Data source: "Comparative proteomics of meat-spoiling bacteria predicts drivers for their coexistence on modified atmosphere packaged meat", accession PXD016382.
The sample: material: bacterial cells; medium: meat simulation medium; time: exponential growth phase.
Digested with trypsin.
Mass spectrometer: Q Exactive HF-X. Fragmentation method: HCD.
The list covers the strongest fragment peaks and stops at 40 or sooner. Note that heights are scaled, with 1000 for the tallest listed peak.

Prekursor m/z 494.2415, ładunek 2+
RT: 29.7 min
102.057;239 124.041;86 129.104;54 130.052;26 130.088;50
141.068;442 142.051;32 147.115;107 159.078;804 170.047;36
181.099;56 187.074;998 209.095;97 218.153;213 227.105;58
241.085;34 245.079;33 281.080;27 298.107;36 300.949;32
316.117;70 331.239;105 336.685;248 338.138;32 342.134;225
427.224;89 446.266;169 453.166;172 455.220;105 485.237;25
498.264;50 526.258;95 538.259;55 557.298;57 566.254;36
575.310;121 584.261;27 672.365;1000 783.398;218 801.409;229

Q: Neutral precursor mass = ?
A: It is 986.468 Da, since (m/z − 1.00728) × 2 gives that value.

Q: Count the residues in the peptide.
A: Residue count: 9.

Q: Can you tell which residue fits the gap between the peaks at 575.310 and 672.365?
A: The separation is 97.055, consistent with proline (P) at residue mass 97.053.

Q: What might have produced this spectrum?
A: GEEPEDIAK
ID confidence: near certain, 99%

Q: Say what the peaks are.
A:
* 147.115 = y1
* 218.153 = y2
* 331.239 = y3
* 446.266 = y4
* 575.310 = y5
* 672.365 = y6
* 336.685 = y6 2+
* 801.409 = y7
* 187.074 = b2
* 316.117 = b3
* 129.104 = y1-H2O
* 130.088 = y1-NH3
* 557.298 = y5-H2O
* 783.398 = y7-H2O
* 298.107 = b3-H2O
* 159.078 = a2
* 485.237 = p-H2O 2+
* 209.095 = internal-EP-H2O
* 227.105 = internal-EP
* 245.079 = internal-ED
* 342.134 = internal-PED
* 455.220 = internal-PEDI
* 526.258 = internal-PEDIA
* 102.057 = Imm-E

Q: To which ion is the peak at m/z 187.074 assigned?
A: At m/z 187.074 the ion is b2, which denotes the first 2 residues (GE), charge 1+.

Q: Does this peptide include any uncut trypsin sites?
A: None.

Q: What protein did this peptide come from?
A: Glucose 1-dehydrogenase (KII88_06810, A0AB35FZU6, Leuconostoc gelidum), residues 223 to 231 (shared; other genes: 1).

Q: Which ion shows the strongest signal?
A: m/z 672.365 is labelled y6, which refers to the last 6 residues (PEDIAK), charge 1+.